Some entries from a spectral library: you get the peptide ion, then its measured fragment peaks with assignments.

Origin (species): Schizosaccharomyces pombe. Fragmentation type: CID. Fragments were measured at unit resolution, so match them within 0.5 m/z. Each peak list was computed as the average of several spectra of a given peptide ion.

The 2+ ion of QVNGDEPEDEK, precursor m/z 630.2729
240.20	2	?
258.10	3	y2-H2O
276.10	5	y2
287.10	2	?
325.10	2	b3-NH3
381.30	2	?
382.20	2	b4-NH3
391.30	4	?
416.20	2	?
471.10	3	?
479.60	2	?
480.10	4	?
481.30	1	?
496.20	6	b5-H2O
497.20	8	b5-NH3
498.30	2	b5-NH3 M+1
507.90	2	?
516.70	6	y9++
581.30	3	?
585.90	1	?
594.60	4	?
595.90	2	?
599.30	4	y5-H2O
603.50	2	?
608.30	4	?
609.20	2	?
612.30	26	?
613.40	7	?
617.20	25	y5
618.30	3	y5 M+1
621.20	100	precursor-H2O++
621.90	19	?
728.40	3	y6-H2O
746.30	16	y6
747.40	4	y6 M+1
852.40	1	?
861.40	3	y7
918.30	4	y8
919.30	1	y8 M+1
966.40	5	b9-H2O
967.20	2	?
984.20	2	?
1032.30	11	y9
1033.40	2	y9 M+1
1078.40	1	?
How sure: 99%

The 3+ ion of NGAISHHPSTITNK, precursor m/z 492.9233
172.10	8	b2
175.20	5	?
225.30	5	?
243.00	20	b3
261.10	7	y2
328.40	4	?
350.80	4	?
359.20	5	b7++
362.30	7	y3
380.80	40	y7++
381.40	9	?
401.30	7	?
407.00	4	?
412.60	4	?
429.40	4	?
436.10	11	y12+++
440.30	5	?
442.70	9	b9-NH3++ or b9-H2O++
443.70	5	?
449.10	10	y8++ or y13-H2O+++
451.70	6	?
455.20	25	y13+++
457.30	7	y4-H2O
458.30	9	y4-NH3
460.30	4	?
461.50	5	?
464.40	5	?
469.60	6	?
470.40	6	?
473.10	4	?
474.10	39	?
475.40	57	y4
476.20	14	y4 M+1
480.90	77	?
481.60	100	?
483.40	87	?
484.30	13	?
487.10	8	precursor-H2O+++
518.00	11	y9++
545.10	5	?
552.50	4	?
561.50	60	y10++
562.30	4	?
576.40	7	y5
600.00	7	?
609.10	18	b12++ or y11-H2O++
618.00	93	y11++
619.10	16	?
644.80	7	?
653.40	25	y12++
653.90	17	?
656.60	7	?
657.40	4	?
664.40	4	?
666.00	11	b13++
678.20	5	?
682.30	14	y13++
686.70	15	?
700.40	8	?
717.50	15	b7
721.30	10	?
760.40	22	y7
761.40	6	y7 M+1
897.40	6	y8
How sure: 99%

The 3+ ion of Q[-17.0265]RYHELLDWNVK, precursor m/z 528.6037
201.10	8	?
229.20	12	y2-NH3
270.70	21	?
284.60	20	b4++
285.30	8	?
335.30	19	?
349.40	88	b5++
383.20	12	?
391.90	22	?
405.90	100	b6++
406.80	9	?
428.40	10	?
431.50	8	?
444.50	7	y7++
448.50	22	?
453.20	7	b7-H2O++
462.40	18	b7++
485.40	12	?
498.10	10	?
540.10	7	?
541.40	13	?
544.10	15	?
546.30	51	y4
547.30	10	y4 M+1
548.30	8	?
568.30	69	b4
569.30	25	b4 M+1
579.10	9	?
584.60	7	?
598.80	11	?
600.70	8	?
613.00	8	b9++
628.40	12	?
629.60	8	?
653.30	7	?
656.20	9	?
660.80	15	?
661.40	73	y5
662.50	25	y5 M+1
666.20	9	?
669.80	51	b10++
670.50	31	?
671.30	18	?
672.20	12	?
679.10	28	?
691.20	14	?
692.00	8	?
692.90	10	?
697.40	48	b5
698.40	16	b5 M+1
719.60	19	b11++
770.50	8	?
771.50	11	?
774.50	63	y6
775.60	26	y6 M+1
776.50	8	?
810.40	20	b6
811.60	7	b6 M+1
827.30	7	?
828.60	7	?
887.60	18	y7
888.60	10	y7 M+1
941.50	9	?
1038.60	7	b8
How sure: 99%

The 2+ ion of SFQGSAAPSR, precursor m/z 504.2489
175.20	7	y1
207.20	11	a2
235.10	8	b2
262.20	5	y2
276.30	3	?
281.00	24	?
282.10	35	?
288.20	80	?
299.00	9	?
299.90	6	?
341.00	3	?
342.10	5	?
359.20	66	y3
360.10	3	y3 M+1
363.20	6	b3
369.60	4	?
370.30	4	?
375.30	5	?
378.30	49	?
379.40	4	?
387.10	53	y8++
398.00	8	?
402.30	4	?
415.20	5	?
416.10	11	?
420.20	7	b4
430.30	55	y4
431.40	4	y4 M+1
444.10	3	?
450.20	3	?
451.20	4	?
454.30	4	?
459.60	4	?
460.20	8	?
461.10	4	?
462.20	4	?
468.00	6	?
469.10	5	?
471.00	4	?
472.20	5	?
472.80	4	?
477.80	4	?
481.50	3	?
482.80	5	?
483.20	3	?
486.10	56	?
487.20	9	?
489.30	7	b5-H2O
492.40	5	?
495.10	100	precursor-H2O++
496.30	18	?
542.20	5	?
543.20	4	?
560.20	16	b6-H2O
578.20	19	b6
588.30	16	y6
614.40	4	?
627.40	5	y7-H2O
631.30	21	b7-H2O
632.20	4	?
645.40	75	y7
646.50	6	y7 M+1
649.30	27	b7
773.40	24	y8
How sure: 99%